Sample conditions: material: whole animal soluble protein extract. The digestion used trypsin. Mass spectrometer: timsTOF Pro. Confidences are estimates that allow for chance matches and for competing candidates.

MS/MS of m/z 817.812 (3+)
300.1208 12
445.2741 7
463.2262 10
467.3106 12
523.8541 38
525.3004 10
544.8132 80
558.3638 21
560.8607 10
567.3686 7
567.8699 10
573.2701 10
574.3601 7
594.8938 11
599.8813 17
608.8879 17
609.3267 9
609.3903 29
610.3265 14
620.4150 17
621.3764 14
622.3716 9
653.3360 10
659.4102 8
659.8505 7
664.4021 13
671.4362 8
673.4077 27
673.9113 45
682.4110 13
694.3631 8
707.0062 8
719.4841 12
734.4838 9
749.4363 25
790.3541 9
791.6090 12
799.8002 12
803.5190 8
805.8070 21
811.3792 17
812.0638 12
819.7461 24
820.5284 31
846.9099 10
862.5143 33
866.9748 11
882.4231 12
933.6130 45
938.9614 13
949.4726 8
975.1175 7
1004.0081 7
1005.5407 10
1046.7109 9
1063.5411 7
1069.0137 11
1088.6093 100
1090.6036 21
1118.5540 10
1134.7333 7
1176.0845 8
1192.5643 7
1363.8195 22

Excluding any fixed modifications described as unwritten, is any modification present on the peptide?
Nope.

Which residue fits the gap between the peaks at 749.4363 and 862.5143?
Delta = 113.0780; match: leucine or isoleucine (L/I) (residue mass 113.0841).

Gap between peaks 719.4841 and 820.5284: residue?
The gap is 101.0443, which matches threonine (T), residue mass 101.0477.

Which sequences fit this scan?
* KLAPPLVTLLSTEPEIQYVALR - confident

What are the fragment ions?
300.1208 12 ?
445.2741 7 ?
463.2262 10 ?
467.3106 12 b9++
523.8541 38 b10++
525.3004 10 ?
544.8132 80 y9++
558.3638 21 b11-H2O++
560.8607 10 ?
567.3686 7 b11++
567.8699 10 b11++ isotope
573.2701 10 ?
574.3601 7 ?
594.8938 11 ?
599.8813 17 ?
608.8879 17 b12-H2O++
609.3267 9 y10++
609.3903 29 b12-NH3++
610.3265 14 ?
620.4150 17 b6+
621.3764 14 y5+
622.3716 9 ?
653.3360 10 ?
659.4102 8 ?
659.8505 7 y11++
664.4021 13 ?
671.4362 8 ?
673.4077 27 b13-H2O++
673.9113 45 b13-NH3++
682.4110 13 b13++
694.3631 8 y12-H2O++
707.0062 8 ?
719.4841 12 b7+
734.4838 9 ?
749.4363 25 y6+
790.3541 9 ?
791.6090 12 ?
799.8002 12 ?
803.5190 8 ?
805.8070 21 ?
811.3792 17 ?
812.0638 12 ?
819.7461 24 ?
820.5284 31 b8+
846.9099 10 ?
862.5143 33 y7+
866.9748 11 y15++
882.4231 12 ?
933.6130 45 b9+
938.9614 13 ?
949.4726 8 ?
975.1175 7 ?
1004.0081 7 ?
1005.5407 10 ?
1046.7109 9 b10+
1063.5411 7 ?
1069.0137 11 ?
1088.6093 100 y9+
1090.6036 21 ?
1118.5540 10 ?
1134.7333 7 ?
1176.0845 8 ?
1192.5643 7 ?
1363.8195 22 b13+